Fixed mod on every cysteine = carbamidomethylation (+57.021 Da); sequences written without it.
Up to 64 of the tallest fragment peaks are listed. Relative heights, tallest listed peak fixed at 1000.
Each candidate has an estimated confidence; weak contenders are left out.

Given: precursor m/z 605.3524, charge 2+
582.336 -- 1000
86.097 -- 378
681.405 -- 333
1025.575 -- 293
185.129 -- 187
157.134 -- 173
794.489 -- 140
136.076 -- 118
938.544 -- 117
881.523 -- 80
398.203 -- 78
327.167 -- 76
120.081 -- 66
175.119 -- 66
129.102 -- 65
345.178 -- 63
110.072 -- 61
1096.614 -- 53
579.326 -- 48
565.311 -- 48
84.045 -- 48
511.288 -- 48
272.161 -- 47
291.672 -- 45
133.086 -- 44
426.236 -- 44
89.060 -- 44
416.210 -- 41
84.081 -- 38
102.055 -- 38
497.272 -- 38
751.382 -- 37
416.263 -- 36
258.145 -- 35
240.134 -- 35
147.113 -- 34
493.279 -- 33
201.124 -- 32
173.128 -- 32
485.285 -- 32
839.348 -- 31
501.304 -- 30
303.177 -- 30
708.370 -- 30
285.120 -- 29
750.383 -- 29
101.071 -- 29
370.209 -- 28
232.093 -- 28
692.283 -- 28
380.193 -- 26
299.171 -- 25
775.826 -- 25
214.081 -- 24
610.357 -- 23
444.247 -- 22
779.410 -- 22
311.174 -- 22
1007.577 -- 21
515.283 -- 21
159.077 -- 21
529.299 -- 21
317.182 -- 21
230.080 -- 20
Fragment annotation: 175.12 y1 +R | 485.29 y5 | 582.34 y6 +P | 291.67 y6(2+) | 681.41 y7 +V | 794.49 y8 +I | 881.52 y9 +S | 938.54 y10 +G | 1025.58 y11 +S | 1096.61 y12 +A | 185.13 b2 +LA | 272.16 b3 +S | 529.30 b6 +GSI | 565.31 y6-17 | 311.17 b4-18 | 398.20 b5-18 | 511.29 b6-18 | 610.36 b7-18 | 157.13 a2 | 501.30 a6 | 159.08 internal-AS | 173.13 internal-SI-28 | 201.12 internal-SI | 214.08 internal-SGS-18 | 232.09 internal-SGS | 240.13 internal-GSI-18 | 258.15 internal-GSI | 345.18 internal-SGSI | 86.10 L/I immonium
What it could be:
1) LASGSIVPGGPVR 99%
Formula: C53H92N16O16
Calculated monoisotopic mass: 1208.6877 Da
Error: +2.1 ppm
Cleavages seen: 9 of 12
Stretches of unproven order: G9-V12

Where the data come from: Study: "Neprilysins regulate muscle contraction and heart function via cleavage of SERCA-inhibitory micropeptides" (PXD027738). The sample was obtained from Drosophila melanogaster. The study asks how the Drosophila endopeptidase Neprilysin 4 (Nep4) regulates SERCA-inhibitory Sarcolamban micropeptides, and through them muscle contraction and heart function. In this dataset, anti-GFP pull-downs from third instar larvae expressing GFP-tagged Nep4 in muscle were run to find interaction partners. Label-free quantification was planned against GFP-only control genotypes. Recorded for this sample: material: third instar larvae; genotype: mef2-Gal4 > UAS-Nep4A::roGFP (muscle overexpression of GFP-tagged Nep4); treatment: bait: Nep4A::roGFP; extract: anti-GFP pull-down, on-bead tryptic digest. The proteins underwent trypsin digestion. Data were collected on Q Exactive.